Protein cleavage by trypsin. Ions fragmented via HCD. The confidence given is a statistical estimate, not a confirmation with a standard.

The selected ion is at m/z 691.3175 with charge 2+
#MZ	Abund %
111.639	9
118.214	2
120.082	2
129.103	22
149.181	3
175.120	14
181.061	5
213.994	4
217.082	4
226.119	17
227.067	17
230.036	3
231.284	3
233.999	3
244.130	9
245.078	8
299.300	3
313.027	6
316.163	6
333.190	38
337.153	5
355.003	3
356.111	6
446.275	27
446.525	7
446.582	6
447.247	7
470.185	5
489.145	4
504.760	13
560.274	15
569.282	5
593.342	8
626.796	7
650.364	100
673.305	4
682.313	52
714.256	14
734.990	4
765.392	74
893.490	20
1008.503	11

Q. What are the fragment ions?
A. y6 (650.364) | y7 (765.392) | parent-H2O^2+ (682.313) | y3 (333.190) | y4 (446.275) | y8 (893.490) | b2-H2O (227.067) | y10-H2O^2+ (560.274) | y1 (175.120) | b6-H2O (714.256) | y9^2+ (504.760) | internal DK (244.130) | b2 (245.078) | y5 (593.342) | y11^2+ (626.796) | y8^2+ (447.247) | b3-H2O (356.111) | y3-NH3 (316.163) | y10^2+ (569.282) | b4 (489.145) | a2 (217.082) | imm(F) (120.082)

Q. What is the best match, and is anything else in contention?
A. EDEDKDGFISAR (secure)